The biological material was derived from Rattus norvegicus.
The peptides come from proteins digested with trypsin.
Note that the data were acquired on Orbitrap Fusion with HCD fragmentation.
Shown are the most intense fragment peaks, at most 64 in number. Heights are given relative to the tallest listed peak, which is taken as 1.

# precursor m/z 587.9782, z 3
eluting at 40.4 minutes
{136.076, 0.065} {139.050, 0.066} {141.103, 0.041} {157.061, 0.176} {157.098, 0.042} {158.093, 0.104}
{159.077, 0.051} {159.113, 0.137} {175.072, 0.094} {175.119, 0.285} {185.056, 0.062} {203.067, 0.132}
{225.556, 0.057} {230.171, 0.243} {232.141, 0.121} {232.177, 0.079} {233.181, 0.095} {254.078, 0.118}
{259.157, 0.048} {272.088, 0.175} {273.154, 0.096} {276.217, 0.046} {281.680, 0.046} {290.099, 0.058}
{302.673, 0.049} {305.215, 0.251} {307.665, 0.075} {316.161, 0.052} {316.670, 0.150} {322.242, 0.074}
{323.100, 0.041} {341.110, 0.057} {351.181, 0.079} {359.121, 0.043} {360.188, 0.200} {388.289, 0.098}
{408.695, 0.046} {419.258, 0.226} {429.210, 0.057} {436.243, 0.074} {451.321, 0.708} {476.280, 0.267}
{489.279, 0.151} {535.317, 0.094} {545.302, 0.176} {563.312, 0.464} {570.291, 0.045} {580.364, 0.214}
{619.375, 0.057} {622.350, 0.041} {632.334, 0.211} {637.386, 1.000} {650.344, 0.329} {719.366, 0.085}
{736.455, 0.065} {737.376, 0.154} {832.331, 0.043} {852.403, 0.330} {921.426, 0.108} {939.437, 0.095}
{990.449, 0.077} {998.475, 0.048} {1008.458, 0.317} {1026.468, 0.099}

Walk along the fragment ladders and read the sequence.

In neutral form, the 3+ precursor at m/z 587.9782 has a mass of 1760.913 Da.

y series read C-terminus first; origin at water plus a proton (19.018):
y1 451.321: +432.303 = K(+304.21)
y2 580.364: +129.043 = E
y3 637.386: +57.022 = G
y4 736.455: +99.069 = V
Beyond the last y ion, up to the whole peptide (MH+): 1025.47 = a gap, not read here

Start at 1.007 (a proton) and follow the b series from the N-terminus:
b1 419.258: +418.251 = N with the terminal +304.21
b2 476.280: +57.022 = G
b3 563.312: +87.032 = S
b4 650.344: +87.032 = S
b5 737.376: +87.032 = S
b6 852.403: +115.027 = D
b7 939.437: +87.034 = S
b8 1026.468: +87.031 = S

The matching peptide is (+304.21)-NGSSSDSSVGEK(+304.21); 1760.904 Da is its calculated mass.

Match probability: 99%
Assigned peaks:
157.061 → int(SS-H2O)
157.098 → int(VG)
175.072 → int(SS)
185.056 → int(SD-H2O)
203.067 → int(SD)
272.088 → int(SSD-H2O)
281.680 → y2-H2O++
290.099 → int(SSD)
305.215 → whole tag
419.258 → b1
451.321 → y1
476.280 → b2
535.317 → a3
545.302 → b3-H2O
563.312 → b3
580.364 → y2
619.375 → y3-H2O
622.350 → a4
632.334 → b4-H2O
637.386 → y3
650.344 → b4
719.366 → b5-H2O
736.455 → y4
737.376 → b5
852.403 → b6
921.426 → b7-H2O
939.437 → b7
998.475 → a8
1008.458 → b8-H2O
1026.468 → b8